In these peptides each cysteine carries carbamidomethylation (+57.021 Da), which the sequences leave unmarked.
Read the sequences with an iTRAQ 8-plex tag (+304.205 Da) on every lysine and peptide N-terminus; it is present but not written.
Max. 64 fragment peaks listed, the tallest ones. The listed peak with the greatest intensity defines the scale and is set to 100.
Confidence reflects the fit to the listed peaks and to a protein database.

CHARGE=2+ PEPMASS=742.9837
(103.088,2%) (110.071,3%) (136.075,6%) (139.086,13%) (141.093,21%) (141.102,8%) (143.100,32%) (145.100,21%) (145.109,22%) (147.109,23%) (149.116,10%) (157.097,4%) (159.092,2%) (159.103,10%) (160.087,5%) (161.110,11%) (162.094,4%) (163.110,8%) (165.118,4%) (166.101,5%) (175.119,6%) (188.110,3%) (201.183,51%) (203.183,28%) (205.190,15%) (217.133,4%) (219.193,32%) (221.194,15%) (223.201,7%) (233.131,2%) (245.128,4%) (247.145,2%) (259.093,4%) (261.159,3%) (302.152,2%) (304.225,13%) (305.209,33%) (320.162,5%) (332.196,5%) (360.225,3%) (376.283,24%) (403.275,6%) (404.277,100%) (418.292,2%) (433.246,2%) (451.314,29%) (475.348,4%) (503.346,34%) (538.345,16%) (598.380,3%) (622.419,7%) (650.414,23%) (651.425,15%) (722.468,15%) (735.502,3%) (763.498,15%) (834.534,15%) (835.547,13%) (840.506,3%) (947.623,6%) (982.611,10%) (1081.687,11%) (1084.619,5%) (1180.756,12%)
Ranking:
1. VVFLALSK (confidence 99%)
Elemental formula: C57[13C]14H121N15[15N]2O16; Theoretical neutral mass: 1483.9588 Da; Error: -4.0 ppm; Matched intensity: 47%; Cleavages seen: 7 of 7; Taxon: Microcystis aeruginosa; Neutral mass: 1483.953 Da; Order not fixed by the main ion series: none
Marked peaks:
261.159: internal-FL
305.209: intact tag
332.196: internal-FLA
360.225: internal-VFL
376.283: a1
404.277: b1
451.314: y1
475.348: a2
503.346: b2
538.345: y2
622.419: a3
650.414: b3
651.425: y3
722.468: y4
735.502: a4
763.498: b4
834.534: b5
835.547: y5
947.623: b6
982.611: y6
1081.687: y7

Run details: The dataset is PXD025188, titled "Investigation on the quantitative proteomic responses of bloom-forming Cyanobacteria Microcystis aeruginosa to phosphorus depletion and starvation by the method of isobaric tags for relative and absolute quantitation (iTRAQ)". Derived from Microcystis aeruginosa. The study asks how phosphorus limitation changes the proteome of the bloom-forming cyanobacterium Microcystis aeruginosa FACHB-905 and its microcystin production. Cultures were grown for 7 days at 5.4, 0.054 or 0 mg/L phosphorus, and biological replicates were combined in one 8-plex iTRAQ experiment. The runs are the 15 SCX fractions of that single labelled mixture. Conditions of this sample: strain: FACHB-905; material: cells; medium: BG-11 with varied phosphorus; time: 7 days; mixed conditions: phosphorus 5.4 mg/L (2 replicates), 0.054 mg/L (3 replicates), 0 mg/L (3 replicates); fraction: SCX fraction 6. Proteins were digested with trypsin. Fragmentation by HCD; spectra measured on Q Exactive HF.